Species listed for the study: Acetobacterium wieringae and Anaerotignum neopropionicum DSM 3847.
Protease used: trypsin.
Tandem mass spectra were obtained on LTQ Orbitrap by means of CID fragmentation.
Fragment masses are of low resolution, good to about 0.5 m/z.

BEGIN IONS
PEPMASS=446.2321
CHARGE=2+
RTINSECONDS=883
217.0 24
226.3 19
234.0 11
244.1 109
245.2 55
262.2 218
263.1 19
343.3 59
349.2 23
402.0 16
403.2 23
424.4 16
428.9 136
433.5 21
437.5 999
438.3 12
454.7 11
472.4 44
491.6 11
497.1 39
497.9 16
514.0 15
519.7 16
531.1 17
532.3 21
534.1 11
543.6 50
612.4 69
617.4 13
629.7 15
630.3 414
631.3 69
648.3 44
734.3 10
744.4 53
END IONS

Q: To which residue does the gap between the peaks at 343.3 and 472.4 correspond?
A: The difference is 129.1, which corresponds to glutamate (E), residue mass 129.0.

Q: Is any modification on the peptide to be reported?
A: No, none to report.

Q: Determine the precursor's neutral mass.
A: The expression (m/z − 1.00728) × 2 evaluates to 890.450 Da.

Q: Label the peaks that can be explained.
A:
- 343.3: y3 +VPK
- 472.4: y4 +E
- 630.3: y6 +SA
- 744.4: y7 +N
- 262.2: b2 +FN
- 349.2: b3 +S
- 648.3: b6 +AEV
- 612.4: y6-H2O
- 403.2: b4-NH3
- 532.3: b5-NH3
- 244.1: b2-H2O or y2
- 437.5: prec-H2O 2+

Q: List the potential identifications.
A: FNSAEVPK (prob. 0.99)

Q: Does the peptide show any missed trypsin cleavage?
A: No site was missed.

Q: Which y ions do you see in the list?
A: y3, y4, y6 and y7.